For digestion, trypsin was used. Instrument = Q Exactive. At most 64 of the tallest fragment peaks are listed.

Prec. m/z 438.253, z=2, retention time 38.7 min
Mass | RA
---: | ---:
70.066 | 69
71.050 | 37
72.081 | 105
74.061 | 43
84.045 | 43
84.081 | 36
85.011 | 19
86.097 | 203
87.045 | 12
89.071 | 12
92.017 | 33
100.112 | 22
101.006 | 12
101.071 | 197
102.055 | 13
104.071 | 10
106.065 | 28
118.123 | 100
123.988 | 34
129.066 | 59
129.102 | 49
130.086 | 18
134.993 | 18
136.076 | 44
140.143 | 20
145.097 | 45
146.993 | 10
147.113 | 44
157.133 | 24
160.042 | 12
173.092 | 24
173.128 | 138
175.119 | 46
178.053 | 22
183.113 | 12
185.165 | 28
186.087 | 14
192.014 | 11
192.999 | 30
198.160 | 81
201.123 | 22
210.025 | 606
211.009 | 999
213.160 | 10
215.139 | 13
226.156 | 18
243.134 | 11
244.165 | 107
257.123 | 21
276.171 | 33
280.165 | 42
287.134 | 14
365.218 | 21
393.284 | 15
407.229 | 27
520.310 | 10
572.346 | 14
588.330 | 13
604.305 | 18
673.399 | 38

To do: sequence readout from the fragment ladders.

Precursor (2+) at m/z 438.253: neutral mass 874.491 Da.

y ions, from the C-terminus, starting at water plus a proton (19.018):
y1 147.113: +128.095 = K
y2 244.165: +97.052 = P
y3 407.229: +163.064 = Y
y4 520.310: +113.081 = L/I
Remainder from the last y ion to MH+: 355.19 = a stretch of undetermined residues

b ions in order from the N-terminus, measured from a proton (1.007):
b(n) 129.066: +128.059 = a mass that would fit Q, or A + G
b(n) 257.123: +128.057 = Q

Between the cleavages of b 257.123 and y 520.310, by the precursor mass: 99.07 = V

These singly charged ions give only part of the sequence: [128.059 Da]QVLYPK. L is written for L/I.

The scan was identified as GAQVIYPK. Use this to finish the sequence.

128.059 Da is GA, whose residues add up to 128.059.
The peptide's calculated mass is 874.491 Da.

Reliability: 98%
Identified fragments: 147.11 -> y1, 244.17 -> y2, 407.23 -> y3, 520.31 -> y4, 129.07 -> b2, 257.12 -> b3, 129.10 -> y1-H2O, 130.09 -> y1-NH3, 226.16 -> y2-H2O, 101.07 -> a2, 70.07 -> imm. P, 72.08 -> imm. V, 84.05 -> imm. Q-NH3, 84.08 -> imm. K-NH3, 86.10 -> imm. L/I, 136.08 -> imm. Y